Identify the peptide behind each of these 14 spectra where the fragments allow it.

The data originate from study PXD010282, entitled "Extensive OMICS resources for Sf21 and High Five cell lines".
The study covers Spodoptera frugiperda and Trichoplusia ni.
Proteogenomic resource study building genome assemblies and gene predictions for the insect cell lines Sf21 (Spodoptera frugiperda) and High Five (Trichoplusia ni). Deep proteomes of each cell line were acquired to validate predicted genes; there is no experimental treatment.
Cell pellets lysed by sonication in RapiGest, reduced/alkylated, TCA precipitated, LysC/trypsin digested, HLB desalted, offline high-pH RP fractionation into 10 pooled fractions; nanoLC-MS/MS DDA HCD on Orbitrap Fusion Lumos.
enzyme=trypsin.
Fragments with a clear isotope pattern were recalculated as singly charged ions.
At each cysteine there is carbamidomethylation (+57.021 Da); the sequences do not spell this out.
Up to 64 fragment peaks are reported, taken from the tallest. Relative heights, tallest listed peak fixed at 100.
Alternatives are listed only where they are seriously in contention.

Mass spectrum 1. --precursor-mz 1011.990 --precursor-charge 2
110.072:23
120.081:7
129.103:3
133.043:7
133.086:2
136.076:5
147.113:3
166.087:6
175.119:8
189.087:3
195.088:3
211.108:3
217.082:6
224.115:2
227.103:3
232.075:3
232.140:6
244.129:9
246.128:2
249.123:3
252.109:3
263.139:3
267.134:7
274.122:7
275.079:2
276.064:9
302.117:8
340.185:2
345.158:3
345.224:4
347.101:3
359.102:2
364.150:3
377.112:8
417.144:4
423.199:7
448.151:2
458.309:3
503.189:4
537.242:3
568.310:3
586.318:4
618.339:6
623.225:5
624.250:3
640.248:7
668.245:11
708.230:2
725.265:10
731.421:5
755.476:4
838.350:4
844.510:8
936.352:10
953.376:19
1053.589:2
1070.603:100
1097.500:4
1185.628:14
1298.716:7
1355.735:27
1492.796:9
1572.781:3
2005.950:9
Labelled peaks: {"110.072": "immonium H", "133.043": "immonium C(cam)", "175.119": "y1", "195.088": "internal HG", "224.115": "internal NH-CO", "227.103": "internal PE", "232.140": "y2", "252.109": "internal NH", "274.122": "a2", "302.117": "b2", "340.185": "internal PEL", "345.224": "y3", "417.144": "b3", "423.199": "internal HGLD", "458.309": "y4", "618.339": "y5", "640.248": "a5", "668.245": "b5", "725.265": "b6", "731.421": "y6", "838.350": "b7", "844.510": "y7", "936.352": "b8-NH3", "953.376": "b8", "1070.603": "y9", "1185.628": "y10", "1298.716": "y11", "1355.735": "y12", "1492.796": "y13"}
Plausible peptides:
  [Formyl]-CIDNHGLDPELLCILGR [fairly high, 85%]
  anything else [very low, 15%]
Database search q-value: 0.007

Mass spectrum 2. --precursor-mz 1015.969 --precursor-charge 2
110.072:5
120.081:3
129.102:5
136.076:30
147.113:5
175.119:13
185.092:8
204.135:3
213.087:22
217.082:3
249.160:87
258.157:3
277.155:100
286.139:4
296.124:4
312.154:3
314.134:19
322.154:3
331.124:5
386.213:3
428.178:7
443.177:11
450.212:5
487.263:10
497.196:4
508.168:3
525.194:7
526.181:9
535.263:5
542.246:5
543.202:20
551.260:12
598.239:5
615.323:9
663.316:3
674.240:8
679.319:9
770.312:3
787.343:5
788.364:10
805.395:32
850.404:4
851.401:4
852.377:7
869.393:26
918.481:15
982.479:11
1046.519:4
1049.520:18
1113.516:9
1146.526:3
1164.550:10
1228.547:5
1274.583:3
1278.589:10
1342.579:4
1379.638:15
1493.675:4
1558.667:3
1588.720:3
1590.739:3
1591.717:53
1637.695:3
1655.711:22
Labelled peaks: {"136.076": "immonium Y", "175.119": "y1", "185.092": "internal PD-CO", "213.087": "internal PD", "217.082": "internal DT", "249.160": "a2", "258.157": "y2-CH4SO", "277.155": "b2", "296.124": "internal PDT-H2O", "312.154": "internal VPD", "314.134": "internal PDT", "322.154": "y2", "331.124": "internal DTN", "386.213": "y3-CH4SO", "428.178": "internal PDTN", "450.212": "y3", "487.263": "y4-CH4SO", "543.202": "internal PDTND", "551.260": "y4", "615.323": "y5-CH4SO", "674.240": "internal PDTNDM", "679.319": "y5", "805.395": "y6-CH4SO", "869.393": "y6", "918.481": "y7-CH4SO", "982.479": "y7", "1049.520": "y8-CH4SO", "1113.516": "y8", "1164.550": "y9-CH4SO", "1228.547": "y9", "1278.589": "y10-CH4SO", "1342.579": "y10", "1379.638": "y11-CH4SO", "1558.667": "y12", "1591.717": "y13-CH4SO", "1637.695": "y13-H2O", "1655.711": "y13"}
Plausible peptides:
  YLVPDTNDMIW[Trp->Kynurenin]QTQM[Oxidation]R [fairly high, 90%]
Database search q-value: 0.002

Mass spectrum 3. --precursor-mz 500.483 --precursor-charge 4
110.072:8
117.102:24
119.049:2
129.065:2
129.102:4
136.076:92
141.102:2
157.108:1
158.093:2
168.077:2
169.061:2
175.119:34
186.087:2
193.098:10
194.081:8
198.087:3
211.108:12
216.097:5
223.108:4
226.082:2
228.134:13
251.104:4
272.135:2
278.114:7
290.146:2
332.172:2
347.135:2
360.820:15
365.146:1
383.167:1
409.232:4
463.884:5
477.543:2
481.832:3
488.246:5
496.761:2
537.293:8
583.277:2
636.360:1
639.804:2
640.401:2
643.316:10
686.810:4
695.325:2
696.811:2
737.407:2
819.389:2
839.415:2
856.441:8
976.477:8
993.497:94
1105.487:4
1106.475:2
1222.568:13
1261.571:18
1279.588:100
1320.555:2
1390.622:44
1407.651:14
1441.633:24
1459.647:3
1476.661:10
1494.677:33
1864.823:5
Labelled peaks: {"110.072": "immonium H", "136.076": "immonium Y", "157.108": "y1-H2O", "158.093": "y1-NH3", "175.119": "y1", "186.087": "internal QG", "198.087": "internal SQ-H2O", "211.108": "b2-NH3", "216.097": "internal SQ", "223.108": "internal YS-CO", "228.134": "b2", "251.104": "internal YS", "272.135": "y2-H2O", "278.114": "internal GGY", "290.146": "y2", "365.146": "internal GGYS", "583.277": "y10 2+", "643.316": "y5", "695.325": "y13-H2O 2+", "839.415": "y7-NH3", "856.441": "y7", "976.477": "y8-NH3", "993.497": "y8", "1222.568": "y11", "1261.571": "y12-H2O", "1279.588": "y12", "1390.622": "y13-NH3", "1407.651": "y13", "1476.661": "y14-H2O", "1494.677": "y14"}
Plausible peptides:
  VQGGYSQGGGDHGRPQQN[Deamidated]R [high, 98%]
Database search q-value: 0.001
Protein's organism: Spodoptera frugiperda

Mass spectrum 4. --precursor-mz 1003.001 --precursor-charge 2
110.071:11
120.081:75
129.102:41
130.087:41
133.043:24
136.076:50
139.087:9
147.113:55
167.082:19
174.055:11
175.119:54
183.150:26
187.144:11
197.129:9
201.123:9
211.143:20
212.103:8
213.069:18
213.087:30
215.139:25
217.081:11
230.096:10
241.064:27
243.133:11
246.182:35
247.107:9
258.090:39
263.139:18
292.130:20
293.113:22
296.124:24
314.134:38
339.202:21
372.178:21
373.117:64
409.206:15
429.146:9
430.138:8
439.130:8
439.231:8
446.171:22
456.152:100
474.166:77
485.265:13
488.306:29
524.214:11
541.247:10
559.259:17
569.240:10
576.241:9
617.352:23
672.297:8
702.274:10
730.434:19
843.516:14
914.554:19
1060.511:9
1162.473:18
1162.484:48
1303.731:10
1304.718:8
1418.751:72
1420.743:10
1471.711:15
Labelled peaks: {"120.081": "immonium F", "129.102": "y1-H2O", "130.087": "y1-NH3", "133.043": "a1", "147.113": "y1", "187.144": "internal TI-CO", "197.129": "internal TI-H2O", "213.087": "internal PD", "215.139": "internal TI", "217.081": "internal DT", "230.096": "a2", "243.133": "internal LE", "246.182": "y2", "258.090": "b2", "296.124": "internal PDT-H2O", "314.134": "internal PDT", "372.178": "internal LEE", "373.117": "b3", "446.171": "a4", "456.152": "b4-H2O", "474.166": "b4", "488.306": "y4", "569.240": "b5-H2O", "617.352": "y5", "702.274": "b6", "730.434": "y6", "843.516": "y7", "914.554": "y8", "1162.484": "b10", "1303.731": "y11", "1418.751": "y12"}
Plausible peptides:
  CPDTIN[Deamidated]NQFALLEELVK [fairly high, 90%]
  CPDTINN[Deamidated]QFALLEELVK [very low, 10%]
Too few site-determining ions to place the modification firmly.
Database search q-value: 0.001

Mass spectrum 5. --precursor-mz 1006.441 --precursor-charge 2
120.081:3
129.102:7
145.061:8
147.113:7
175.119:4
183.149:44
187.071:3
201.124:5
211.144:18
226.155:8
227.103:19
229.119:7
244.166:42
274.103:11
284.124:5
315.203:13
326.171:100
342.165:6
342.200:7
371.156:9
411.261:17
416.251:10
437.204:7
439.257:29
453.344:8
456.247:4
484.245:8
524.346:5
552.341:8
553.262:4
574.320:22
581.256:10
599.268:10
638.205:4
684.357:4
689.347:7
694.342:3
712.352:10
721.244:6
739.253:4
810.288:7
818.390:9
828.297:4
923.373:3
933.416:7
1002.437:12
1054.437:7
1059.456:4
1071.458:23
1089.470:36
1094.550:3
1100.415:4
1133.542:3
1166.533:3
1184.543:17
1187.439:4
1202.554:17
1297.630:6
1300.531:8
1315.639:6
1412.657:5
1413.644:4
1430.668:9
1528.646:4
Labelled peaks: {"129.102": "y1-H2O", "145.061": "b2", "147.113": "y1", "183.149": "internal PI-CO", "187.071": "internal GE", "201.124": "internal LS", "211.144": "internal PI", "226.155": "y2-H2O", "227.103": "internal EP", "229.119": "internal ID", "244.166": "y2", "274.103": "b3", "284.124": "internal GEP", "315.203": "y3", "326.171": "internal PID", "342.200": "internal IDI", "371.156": "b4", "416.251": "y4", "439.257": "internal PIDI", "456.247": "a5", "484.245": "b5", "552.341": "internal PIDIL", "574.320": "y6", "581.256": "b6-H2O", "599.268": "b6", "684.357": "a7", "689.347": "y7", "694.342": "b7-H2O", "712.352": "b7", "818.390": "y8", "933.416": "y9", "1002.437": "y10-H3PO4", "1089.470": "y11-H3PO4", "1100.415": "y10", "1187.439": "y11", "1202.554": "y12-H3PO4", "1300.531": "y12", "1315.639": "y13-H3PO4", "1430.668": "y14-H3PO4", "1528.646": "y14"}
Plausible peptides:
  SGEPIDILSS[Phospho]DEDGTTAPK [fairly high, 95%]
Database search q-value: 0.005
Protein's organism: Spodoptera frugiperda

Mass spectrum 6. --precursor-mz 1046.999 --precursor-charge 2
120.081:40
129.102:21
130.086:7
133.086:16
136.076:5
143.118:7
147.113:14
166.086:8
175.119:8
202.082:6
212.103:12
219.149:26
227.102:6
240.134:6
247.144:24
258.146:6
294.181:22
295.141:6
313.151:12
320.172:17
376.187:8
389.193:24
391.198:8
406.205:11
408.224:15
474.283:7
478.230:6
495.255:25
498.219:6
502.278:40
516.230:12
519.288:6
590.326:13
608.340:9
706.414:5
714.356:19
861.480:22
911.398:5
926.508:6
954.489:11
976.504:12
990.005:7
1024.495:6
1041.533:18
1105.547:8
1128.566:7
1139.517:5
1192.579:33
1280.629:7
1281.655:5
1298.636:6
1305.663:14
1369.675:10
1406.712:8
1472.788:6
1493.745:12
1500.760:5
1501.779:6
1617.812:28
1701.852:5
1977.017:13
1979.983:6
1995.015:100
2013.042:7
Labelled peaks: {"120.081": "immonium F", "129.102": "y1-H2O", "130.086": "y1-NH3", "136.076": "immonium Y", "147.113": "y1", "202.082": "internal SN", "294.181": "y2", "320.172": "b2", "389.193": "b3-H3PO4", "391.198": "y3-NH3", "408.224": "y3", "478.230": "y4-NH3", "495.255": "y4", "502.278": "b4-H3PO4", "590.326": "y5-H2O", "608.340": "y5", "714.356": "b6-H3PO4", "911.398": "b7", "926.508": "b8-H3PO4", "954.489": "y9", "1024.495": "b8", "1041.533": "b9-H3PO4", "1128.566": "b10-H3PO4", "1139.517": "b9", "1493.745": "y14", "1500.760": "b14-H3PO4", "1701.852": "b16-H3PO4"}
Plausible peptides:
  RYS[Phospho]LPDVLDSSTALSNFK [high, 98%]
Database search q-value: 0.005

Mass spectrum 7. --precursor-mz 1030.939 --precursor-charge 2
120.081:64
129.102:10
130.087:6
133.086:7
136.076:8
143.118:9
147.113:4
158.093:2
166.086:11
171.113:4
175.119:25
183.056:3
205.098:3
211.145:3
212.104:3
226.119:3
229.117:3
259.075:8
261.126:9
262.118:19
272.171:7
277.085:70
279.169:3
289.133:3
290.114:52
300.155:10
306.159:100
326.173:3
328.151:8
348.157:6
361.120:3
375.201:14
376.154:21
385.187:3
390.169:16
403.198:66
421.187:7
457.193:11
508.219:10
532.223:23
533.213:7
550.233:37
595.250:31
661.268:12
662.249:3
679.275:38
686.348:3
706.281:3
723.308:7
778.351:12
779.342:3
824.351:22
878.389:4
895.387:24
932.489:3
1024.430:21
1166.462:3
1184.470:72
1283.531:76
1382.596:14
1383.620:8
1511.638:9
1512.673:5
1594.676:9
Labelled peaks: {"120.081": "immonium F", "158.093": "y1-NH3", "175.119": "y1", "229.117": "internal EV", "259.075": "internal M[Oxidation]E-H2O", "261.126": "internal IM[Oxidation]", "262.118": "a2", "277.085": "internal M[Oxidation]E", "289.133": "y2-NH3", "290.114": "b2", "306.159": "y2", "361.120": "internal CEA", "375.201": "a3", "376.154": "internal M[Oxidation]EV", "385.187": "b3-H2O", "390.169": "internal IM[Oxidation]E", "403.198": "b3", "421.187": "y3", "508.219": "y4", "532.223": "b4-H2O", "533.213": "b4-NH3", "550.233": "b4", "595.250": "y5", "661.268": "b5-H2O", "662.249": "b5-NH3", "679.275": "b5", "706.281": "y6-NH3", "723.308": "y6", "778.351": "b6", "824.351": "y7", "895.387": "y8", "1024.430": "y9", "1166.462": "y10-H2O", "1184.470": "y10", "1283.531": "y11", "1382.596": "y12", "1511.638": "y13", "1594.676": "y14-CH4SO"}
Plausible peptides:
  [Formyl]-NFIM[Oxidation]EVVCEATQSSDMR [fairly high, 85%]
  anything else [very low, 15%]
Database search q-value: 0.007

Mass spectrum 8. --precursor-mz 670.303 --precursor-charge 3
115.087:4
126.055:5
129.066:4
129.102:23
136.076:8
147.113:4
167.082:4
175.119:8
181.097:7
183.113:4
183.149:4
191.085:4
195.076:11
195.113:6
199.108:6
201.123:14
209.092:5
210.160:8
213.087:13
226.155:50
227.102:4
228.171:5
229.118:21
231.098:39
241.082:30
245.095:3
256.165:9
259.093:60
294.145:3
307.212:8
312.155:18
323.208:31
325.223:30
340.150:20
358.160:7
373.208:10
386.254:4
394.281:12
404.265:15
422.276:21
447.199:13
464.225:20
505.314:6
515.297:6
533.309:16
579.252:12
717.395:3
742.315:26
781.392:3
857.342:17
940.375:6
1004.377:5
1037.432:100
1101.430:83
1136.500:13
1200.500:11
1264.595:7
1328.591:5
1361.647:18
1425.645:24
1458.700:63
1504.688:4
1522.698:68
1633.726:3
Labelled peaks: {"136.076": "immonium Y", "175.119": "y1", "195.113": "internal PP", "199.108": "internal EP-CO", "201.123": "internal EV-CO", "209.092": "internal EP-H2O", "226.155": "internal PK", "227.102": "internal EP", "228.171": "internal KV", "229.118": "internal EV", "231.098": "a2", "241.082": "b2-H2O", "245.095": "internal PM[Oxidation]", "259.093": "b2", "323.208": "internal PPK", "325.223": "internal PKV", "340.150": "b3-H2O", "358.160": "b3", "422.276": "internal PPKV", "447.199": "y3-NH3", "464.225": "y3", "579.252": "y4", "742.315": "y5", "857.342": "y6", "940.375": "y7-CH4SO", "1004.377": "y7", "1037.432": "y8-CH4SO", "1101.430": "y8", "1136.500": "y9-CH4SO", "1200.500": "y9", "1264.595": "y10-CH4SO", "1328.591": "y10", "1361.647": "y11-CH4SO", "1425.645": "y11", "1458.700": "y12-CH4SO", "1504.688": "y12-H2O", "1522.698": "y12", "1633.726": "y13-H2O"}
Plausible peptides:
  EEVEPPKVPM[Oxidation]DYDW[Dioxidation]AR [fairly high, 90%]
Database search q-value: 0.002

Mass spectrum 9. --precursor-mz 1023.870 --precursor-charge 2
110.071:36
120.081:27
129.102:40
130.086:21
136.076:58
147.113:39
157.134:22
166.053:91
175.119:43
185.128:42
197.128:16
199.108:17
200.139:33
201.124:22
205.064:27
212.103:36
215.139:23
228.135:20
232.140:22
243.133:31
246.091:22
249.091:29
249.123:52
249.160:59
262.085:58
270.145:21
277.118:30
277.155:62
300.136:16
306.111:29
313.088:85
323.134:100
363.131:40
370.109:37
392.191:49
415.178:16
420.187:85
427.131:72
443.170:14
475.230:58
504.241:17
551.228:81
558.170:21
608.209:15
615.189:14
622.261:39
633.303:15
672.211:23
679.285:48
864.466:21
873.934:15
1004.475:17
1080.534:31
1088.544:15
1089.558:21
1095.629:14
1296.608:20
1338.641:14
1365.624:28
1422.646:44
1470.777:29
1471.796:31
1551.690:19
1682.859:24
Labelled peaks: {"199.108": "a2", "246.091": "internal GMG", "300.136": "internal PMA", "313.088": "y2", "323.134": "b3-H2O", "370.109": "y3", "420.187": "b4-H2O", "427.131": "y4", "551.228": "b5-H2O", "558.170": "y5", "615.189": "y6", "622.261": "b6-H2O", "672.211": "y7", "679.285": "b7-H2O"}
Plausible peptides:
  EPNPMAGMGGGMGGMGGMGGM[Dioxidation]M [very low, 30%]
  EPNPMAGMGGGMGGMGGMGGMM[Dioxidation] [very low, 10%]
  anything else [low, 60%]
Too few site-determining ions to place the modification firmly.

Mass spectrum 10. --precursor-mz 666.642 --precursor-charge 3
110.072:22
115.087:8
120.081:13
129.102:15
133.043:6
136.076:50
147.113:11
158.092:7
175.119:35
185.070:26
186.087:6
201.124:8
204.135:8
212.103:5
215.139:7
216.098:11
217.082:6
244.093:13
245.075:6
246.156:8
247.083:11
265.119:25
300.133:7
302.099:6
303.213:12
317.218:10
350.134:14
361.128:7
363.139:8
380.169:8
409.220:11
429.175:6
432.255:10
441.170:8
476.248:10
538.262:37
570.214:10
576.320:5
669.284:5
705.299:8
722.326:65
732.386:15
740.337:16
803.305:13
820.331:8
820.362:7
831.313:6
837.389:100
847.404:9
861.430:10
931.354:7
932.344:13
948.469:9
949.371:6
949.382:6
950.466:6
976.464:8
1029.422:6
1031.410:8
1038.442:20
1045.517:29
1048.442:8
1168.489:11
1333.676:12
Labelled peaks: {"110.072": "immonium H", "136.076": "immonium Y", "158.092": "y1-NH3", "175.119": "y1", "212.103": "internal NP", "217.082": "internal DE-CO", "245.075": "internal DE", "300.133": "internal PW[Oxidation]", "363.139": "b3-NH3", "380.169": "b3", "409.220": "y3", "429.175": "internal PW[Oxidation]E", "441.170": "internal PNND", "538.262": "y4", "570.214": "internal PNNDE", "669.284": "internal PNNDEV", "705.299": "b6", "722.326": "y5-H2O", "740.337": "y5", "803.305": "b7-NH3", "820.331": "b7", "820.362": "y6-NH3", "837.389": "y6", "931.354": "b8-H2O", "932.344": "b8-NH3", "949.371": "b8", "950.466": "y7", "1031.410": "b9-NH3", "1048.442": "b9"}
Plausible peptides:
  QHNPNNDEVIPW[Oxidation]EAYR [medium, 75%]
  anything else [very low, 25%]

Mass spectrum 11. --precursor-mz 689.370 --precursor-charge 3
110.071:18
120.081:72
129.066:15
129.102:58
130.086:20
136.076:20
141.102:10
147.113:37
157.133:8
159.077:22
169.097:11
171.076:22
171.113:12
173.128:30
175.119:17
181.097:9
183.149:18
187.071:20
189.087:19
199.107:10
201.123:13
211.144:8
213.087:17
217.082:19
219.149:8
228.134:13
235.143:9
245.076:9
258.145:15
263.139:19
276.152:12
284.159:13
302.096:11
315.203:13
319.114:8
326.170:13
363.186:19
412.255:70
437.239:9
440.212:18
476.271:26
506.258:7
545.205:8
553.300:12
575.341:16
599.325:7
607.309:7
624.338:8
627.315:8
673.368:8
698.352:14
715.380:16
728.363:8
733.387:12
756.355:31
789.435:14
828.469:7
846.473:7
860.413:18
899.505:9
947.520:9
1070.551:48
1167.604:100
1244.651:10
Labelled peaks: {"120.081": "immonium F", "129.102": "y1-H2O", "130.086": "y1-NH3", "147.113": "y1", "201.123": "y2-NH3", "315.203": "y3", "326.170": "internal PDL", "412.255": "y4", "437.239": "internal PPLE", "440.212": "internal PDLN", "553.300": "internal PDLNL", "624.338": "internal PDLNLA", "627.315": "internal PPLEW[Trp->Kynurenin]", "698.352": "b6-NH3", "715.380": "b6", "733.387": "y13 2+", "756.355": "internal PPLEW[Trp->Kynurenin]E", "828.469": "b7", "860.413": "y7", "899.505": "b8", "1070.551": "y9", "1167.604": "y10"}
Plausible peptides:
  FKPDLNLAPPLEW[Trp->Kynurenin]EPPAK [low, 55%]
  FKPDLNLAPPIEW[Trp->Kynurenin]EPPAK [very low, 30%]
Mass alone cannot separate the I and L versions.

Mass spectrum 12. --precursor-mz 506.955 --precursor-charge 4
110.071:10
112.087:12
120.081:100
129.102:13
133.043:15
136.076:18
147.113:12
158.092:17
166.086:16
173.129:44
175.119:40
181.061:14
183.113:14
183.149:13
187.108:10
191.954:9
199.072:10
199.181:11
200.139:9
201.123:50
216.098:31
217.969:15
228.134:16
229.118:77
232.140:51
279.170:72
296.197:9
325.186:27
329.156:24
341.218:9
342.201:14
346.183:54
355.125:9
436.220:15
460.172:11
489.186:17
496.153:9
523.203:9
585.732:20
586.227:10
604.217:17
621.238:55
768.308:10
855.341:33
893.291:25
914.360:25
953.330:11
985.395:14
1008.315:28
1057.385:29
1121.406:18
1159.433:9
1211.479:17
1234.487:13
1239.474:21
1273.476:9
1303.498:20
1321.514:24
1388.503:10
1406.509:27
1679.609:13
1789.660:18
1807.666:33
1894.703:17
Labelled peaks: {"112.087": "immonium R-NH3", "120.081": "immonium F", "133.043": "immonium C(cam)", "158.092": "y1-NH3", "173.129": "a2", "175.119": "y1", "183.113": "b2-H2O", "201.123": "b2", "216.098": "internal SQ", "232.140": "y2", "329.156": "y3-NH3", "346.183": "y3", "489.186": "y4-NH3", "496.153": "y8-NH3 2+", "604.217": "y5-NH3", "621.238": "y5", "768.308": "y6", "855.341": "y7", "1008.315": "y8", "1121.406": "y9", "1234.487": "y10", "1303.498": "y11-H2O", "1321.514": "y11", "1679.609": "b14", "1807.666": "y15-NH3", "1894.703": "y16-NH3"}
Plausible peptides:
  LSQEDMSLIDSFDCNGR, carrying a calcium ion in place of two protons (+37.947 Da) at an undetermined site [fairly high, 90%]

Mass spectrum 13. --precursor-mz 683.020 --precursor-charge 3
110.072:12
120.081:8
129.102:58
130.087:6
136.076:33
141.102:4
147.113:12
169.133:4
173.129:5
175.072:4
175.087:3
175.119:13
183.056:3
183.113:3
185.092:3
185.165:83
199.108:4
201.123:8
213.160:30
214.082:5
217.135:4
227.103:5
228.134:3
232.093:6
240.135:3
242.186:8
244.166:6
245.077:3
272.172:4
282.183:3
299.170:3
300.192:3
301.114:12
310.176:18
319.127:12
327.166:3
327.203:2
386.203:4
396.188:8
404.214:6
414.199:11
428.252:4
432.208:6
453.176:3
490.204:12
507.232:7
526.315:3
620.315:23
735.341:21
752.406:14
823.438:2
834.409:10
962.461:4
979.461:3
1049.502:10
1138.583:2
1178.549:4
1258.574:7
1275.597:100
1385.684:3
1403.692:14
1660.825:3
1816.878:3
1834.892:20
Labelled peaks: {"173.129": "internal LS-CO", "175.072": "internal SS", "175.119": "y1", "183.113": "internal LS-H2O", "185.165": "a2", "199.108": "internal PE-CO", "201.123": "internal LS", "213.160": "b2", "214.082": "internal SSG-H2O", "227.103": "internal PE", "228.134": "internal QV", "232.093": "internal SSG", "242.186": "internal LK", "282.183": "b3-H2O", "300.192": "b3", "319.127": "internal SSGS", "490.204": "y3-NH3", "507.232": "y3", "620.315": "y4", "735.341": "y5", "834.409": "y6", "962.461": "y7", "1049.502": "y8", "1178.549": "y9", "1258.574": "y10-NH3", "1275.597": "y10", "1385.684": "y11-H2O", "1403.692": "y11", "1660.825": "y14", "1816.878": "y16-H2O", "1834.892": "y16"}
Plausible peptides:
  VLSSGSLKPESQVDIW[Dioxidation]NR [fairly high, 90%]
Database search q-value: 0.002

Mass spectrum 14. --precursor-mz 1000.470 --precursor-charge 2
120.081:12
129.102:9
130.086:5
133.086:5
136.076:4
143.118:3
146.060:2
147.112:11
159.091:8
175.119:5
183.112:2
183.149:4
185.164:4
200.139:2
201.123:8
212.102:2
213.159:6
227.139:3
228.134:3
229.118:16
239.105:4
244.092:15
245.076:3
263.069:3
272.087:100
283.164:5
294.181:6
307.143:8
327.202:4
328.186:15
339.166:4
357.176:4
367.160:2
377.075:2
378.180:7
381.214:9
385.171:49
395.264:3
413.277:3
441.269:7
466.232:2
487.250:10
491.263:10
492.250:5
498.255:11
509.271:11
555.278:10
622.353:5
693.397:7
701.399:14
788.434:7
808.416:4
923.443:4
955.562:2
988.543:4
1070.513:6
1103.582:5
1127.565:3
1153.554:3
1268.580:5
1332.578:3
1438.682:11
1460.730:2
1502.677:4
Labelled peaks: {"120.081": "immonium F", "129.102": "y1-H2O", "130.086": "y1-NH3", "147.112": "y1", "201.123": "internal LD-CO", "229.118": "internal LD", "244.092": "a3", "263.069": "internal DM[Oxidation]", "272.087": "b3", "294.181": "y2", "357.176": "a4", "367.160": "b4-H2O", "381.214": "y3", "385.171": "b4", "491.263": "y4-H2O", "492.250": "y4-NH3", "498.255": "b5", "509.271": "y4", "555.278": "b6", "622.353": "y5", "693.397": "y6", "808.416": "y7", "923.443": "y8", "1070.513": "y9", "1153.554": "y10-CH4SO", "1268.580": "y11-CH4SO", "1332.578": "y11", "1438.682": "y13-CH4SO", "1502.677": "y13"}
Plausible peptides:
  [Formyl]-GDALLGLDM[Oxidation]FDDAIQSFK [fairly high, 90%]
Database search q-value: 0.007